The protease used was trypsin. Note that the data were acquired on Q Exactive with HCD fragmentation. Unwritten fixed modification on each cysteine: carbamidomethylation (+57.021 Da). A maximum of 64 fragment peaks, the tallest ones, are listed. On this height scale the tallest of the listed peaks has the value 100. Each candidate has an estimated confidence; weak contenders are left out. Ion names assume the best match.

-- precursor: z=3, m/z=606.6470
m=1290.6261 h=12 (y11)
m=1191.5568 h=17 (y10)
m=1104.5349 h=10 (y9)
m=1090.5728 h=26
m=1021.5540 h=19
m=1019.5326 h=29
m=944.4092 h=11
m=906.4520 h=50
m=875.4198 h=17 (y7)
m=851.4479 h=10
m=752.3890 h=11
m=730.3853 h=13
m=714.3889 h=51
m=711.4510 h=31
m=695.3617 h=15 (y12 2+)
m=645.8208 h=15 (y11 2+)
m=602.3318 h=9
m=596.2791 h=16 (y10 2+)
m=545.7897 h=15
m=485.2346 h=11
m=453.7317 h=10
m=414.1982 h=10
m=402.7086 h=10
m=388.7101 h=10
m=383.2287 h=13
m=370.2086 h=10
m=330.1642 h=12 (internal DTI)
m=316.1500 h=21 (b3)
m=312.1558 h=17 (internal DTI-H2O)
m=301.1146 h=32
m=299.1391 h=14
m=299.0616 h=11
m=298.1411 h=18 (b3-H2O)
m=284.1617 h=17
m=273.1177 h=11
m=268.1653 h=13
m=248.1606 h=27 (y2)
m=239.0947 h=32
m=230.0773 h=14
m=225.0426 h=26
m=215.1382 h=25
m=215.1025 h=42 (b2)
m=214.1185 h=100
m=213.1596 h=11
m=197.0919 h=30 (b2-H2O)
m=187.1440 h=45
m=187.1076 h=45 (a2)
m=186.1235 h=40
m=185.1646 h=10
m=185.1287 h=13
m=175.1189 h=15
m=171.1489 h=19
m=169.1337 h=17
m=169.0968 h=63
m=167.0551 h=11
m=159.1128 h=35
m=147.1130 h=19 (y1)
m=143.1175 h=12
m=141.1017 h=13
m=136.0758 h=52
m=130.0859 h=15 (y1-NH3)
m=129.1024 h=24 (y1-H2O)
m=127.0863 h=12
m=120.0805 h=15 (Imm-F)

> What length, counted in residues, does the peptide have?
Number of residues: 16.

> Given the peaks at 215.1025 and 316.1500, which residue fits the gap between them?
The gap equals 101.0475 and corresponds to threonine (T), which has a residue mass of 101.0477.

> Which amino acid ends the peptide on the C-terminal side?
Lysine, symbol K.

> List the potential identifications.
1. VDTIVVSTQHDEFVTK	99%